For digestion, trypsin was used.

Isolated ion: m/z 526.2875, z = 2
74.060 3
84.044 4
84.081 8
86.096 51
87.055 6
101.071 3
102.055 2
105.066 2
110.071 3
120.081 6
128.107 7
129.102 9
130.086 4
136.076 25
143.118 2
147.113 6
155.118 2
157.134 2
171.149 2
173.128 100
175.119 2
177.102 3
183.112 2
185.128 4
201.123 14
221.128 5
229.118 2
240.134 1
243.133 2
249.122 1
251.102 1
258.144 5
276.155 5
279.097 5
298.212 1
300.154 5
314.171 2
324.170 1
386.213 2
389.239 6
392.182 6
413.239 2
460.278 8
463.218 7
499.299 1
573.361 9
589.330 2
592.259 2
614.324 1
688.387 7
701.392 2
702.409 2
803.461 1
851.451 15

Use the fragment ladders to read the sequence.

The 2+ precursor ion, m/z 526.2875, has neutral mass 1050.560 Da.

y ions in order from the C-terminus, measured from water plus a proton (19.018):
y1 147.113: +128.095 = K
y2 276.155: +129.042 = E
y3 389.239: +113.084 = L/I
y4 460.278: +71.039 = A
y5 573.361: +113.083 = L/I
y6 688.387: +115.026 = D
y7 851.451: +163.064 = Y
Remaining mass between the last y ion and MH+: 200.12 = a mass that would fit L/I + S, or T + V

What the steps support is <gap 200.12>YDLALEK; they leave the rest open. L = Leu or Ile.

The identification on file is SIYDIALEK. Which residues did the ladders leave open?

- SI: calculated 200.116, observed 200.12
Whole peptide: calculated 1050.560 Da, measured 1050.560.

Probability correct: 99%
Identified fragments: [(84.04, "Imm-E-H2O"), (84.08, "Imm-K-NH3"), (86.10, "Imm-L/I"), (102.06, "Imm-E"), (129.10, "y1-H2O"), (130.09, "y1-NH3"), (136.08, "Imm-Y"), (147.11, "y1"), (157.13, "int. IA-CO"), (173.13, "a2"), (183.11, "b2-H2O"), (185.13, "int. IA"), (201.12, "b2"), (229.12, "int. DI"), (243.13, "int. LE"), (251.10, "int. YD-CO"), (258.14, "y2-H2O"), (276.16, "y2"), (279.10, "int. YD"), (298.21, "int. IAL"), (300.15, "int. DIA"), (314.17, "int. ALE"), (389.24, "y3"), (392.18, "int. IYD"), (413.24, "int. DIAL"), (460.28, "y4"), (463.22, "int. YDIA"), (573.36, "y5"), (688.39, "y6"), (851.45, "y7")]